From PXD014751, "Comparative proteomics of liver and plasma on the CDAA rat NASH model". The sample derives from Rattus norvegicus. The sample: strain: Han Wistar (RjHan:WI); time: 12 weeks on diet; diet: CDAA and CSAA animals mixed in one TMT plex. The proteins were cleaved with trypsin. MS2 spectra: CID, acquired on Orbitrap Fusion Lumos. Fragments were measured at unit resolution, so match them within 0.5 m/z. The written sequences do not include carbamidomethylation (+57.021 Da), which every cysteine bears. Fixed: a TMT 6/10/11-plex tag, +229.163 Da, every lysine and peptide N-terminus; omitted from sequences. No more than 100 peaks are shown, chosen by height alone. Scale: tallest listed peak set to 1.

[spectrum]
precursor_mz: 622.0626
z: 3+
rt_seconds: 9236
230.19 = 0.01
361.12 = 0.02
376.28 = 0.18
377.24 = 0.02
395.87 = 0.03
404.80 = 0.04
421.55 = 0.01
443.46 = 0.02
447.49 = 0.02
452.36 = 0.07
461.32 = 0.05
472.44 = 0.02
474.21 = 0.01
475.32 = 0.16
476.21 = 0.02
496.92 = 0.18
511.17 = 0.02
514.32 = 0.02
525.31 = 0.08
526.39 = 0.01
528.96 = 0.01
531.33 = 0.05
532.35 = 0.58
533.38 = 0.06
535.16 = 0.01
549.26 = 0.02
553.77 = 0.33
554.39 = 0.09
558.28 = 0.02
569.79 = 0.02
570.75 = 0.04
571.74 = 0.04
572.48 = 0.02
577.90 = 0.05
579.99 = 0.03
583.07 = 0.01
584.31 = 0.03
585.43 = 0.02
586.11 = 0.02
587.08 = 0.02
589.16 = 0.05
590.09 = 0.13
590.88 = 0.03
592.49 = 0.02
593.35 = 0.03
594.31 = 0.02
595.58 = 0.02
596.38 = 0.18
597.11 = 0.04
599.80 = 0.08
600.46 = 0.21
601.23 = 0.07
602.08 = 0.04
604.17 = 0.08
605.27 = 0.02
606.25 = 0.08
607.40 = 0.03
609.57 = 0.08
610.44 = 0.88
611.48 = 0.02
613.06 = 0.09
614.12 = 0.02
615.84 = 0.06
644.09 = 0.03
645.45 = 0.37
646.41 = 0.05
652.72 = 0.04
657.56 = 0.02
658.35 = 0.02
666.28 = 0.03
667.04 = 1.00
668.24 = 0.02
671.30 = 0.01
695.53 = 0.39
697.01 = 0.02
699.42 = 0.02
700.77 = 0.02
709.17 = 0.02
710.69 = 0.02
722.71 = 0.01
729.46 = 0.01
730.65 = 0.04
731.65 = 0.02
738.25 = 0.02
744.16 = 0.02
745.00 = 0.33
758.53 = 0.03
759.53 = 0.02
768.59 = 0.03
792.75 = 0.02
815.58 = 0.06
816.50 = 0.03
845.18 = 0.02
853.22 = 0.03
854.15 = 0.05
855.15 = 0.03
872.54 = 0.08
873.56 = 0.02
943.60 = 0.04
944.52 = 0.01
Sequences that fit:
- LIHQSLAGGIIGVK [0.99]
Mods: only the fixed ones
Explained intensity: 64%
Backbone bonds with an ion: 9 of 13
Measured neutral mass: 1863.166 Da
Order taken from the database: L1-H3, Q4-L6
Peak labels: b11²⁺ = 667.04; b10²⁺ = 610.44; y3 = 532.35; b12²⁺ = 695.53; y4 = 645.45; b9²⁺ = 553.77; b13²⁺ = 745.00; b7²⁺ = 496.92; y1 = 376.28; y2 = 475.32; b8²⁺ = 525.31; y7 = 872.54; y6 = 815.58; y3 iso1 = 533.38; y4 iso1 = 646.41; y8 = 943.60; y5 = 758.53; y6 iso1 = 816.50; b3 = 593.35; y7 iso1 = 873.56; y8²⁺ = 472.44; y2 iso1 = 476.21; y1 iso1 = 377.24; y5 iso1 = 759.53; y8 iso1 = 944.52